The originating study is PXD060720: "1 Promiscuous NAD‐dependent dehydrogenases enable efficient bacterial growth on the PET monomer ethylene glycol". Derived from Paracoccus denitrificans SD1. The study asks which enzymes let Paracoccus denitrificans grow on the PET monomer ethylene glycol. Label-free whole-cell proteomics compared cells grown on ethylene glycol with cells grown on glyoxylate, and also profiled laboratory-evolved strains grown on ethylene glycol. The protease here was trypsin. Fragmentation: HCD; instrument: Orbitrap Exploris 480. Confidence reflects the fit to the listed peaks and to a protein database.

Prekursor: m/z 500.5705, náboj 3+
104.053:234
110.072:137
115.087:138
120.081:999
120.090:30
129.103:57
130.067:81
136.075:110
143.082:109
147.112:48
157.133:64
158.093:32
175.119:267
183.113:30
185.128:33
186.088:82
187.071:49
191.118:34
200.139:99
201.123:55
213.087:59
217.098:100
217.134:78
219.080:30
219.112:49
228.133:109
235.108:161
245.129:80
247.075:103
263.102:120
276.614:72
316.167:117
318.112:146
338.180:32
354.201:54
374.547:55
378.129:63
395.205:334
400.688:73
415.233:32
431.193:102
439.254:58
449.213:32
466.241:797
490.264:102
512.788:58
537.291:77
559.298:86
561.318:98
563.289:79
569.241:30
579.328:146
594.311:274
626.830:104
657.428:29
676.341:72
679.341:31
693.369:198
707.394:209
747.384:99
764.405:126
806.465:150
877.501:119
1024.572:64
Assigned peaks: 175.119 y(1) +R | 338.180 y(2) +Y | 395.205 y(3) +G | 466.241 y(4) +A | 579.328 y(5) +I | 693.369 y(6) +N | 764.405 y(7) +A | 247.075 b(2) +MD | 318.112 b(3) +A | 431.193 b(4) +L | 158.093 y(1)-NH3 | 449.213 y(4)-NH3 | 676.341 y(6)-NH3 | 747.384 y(7)-NH3 | 219.080 a(2) | 104.053 Imm-M | 136.075 Imm-Y
Leading candidate: MDALSSMANIAGYR, 99%
Mods: none | Protein: NAD(P) transhydrogenase subunit alpha (Pden_4048, A1B9C0) | Protein positions: 129-142 | Protein's organism: Paracoccus denitrificans | Precursor neutral mass: 1498.690 Da | Stretches of unproven order: M1-D2, S5-M7
Likely interfering peptide: FDDPFAVLGPHQR (3+), giving 263.102 b(2) | 378.129 b(3) | 537.291 y(4) | 594.311 y(5) | 707.394 y(6) | 806.465 y(7) | 877.501 y(8) | 1024.572 y(9)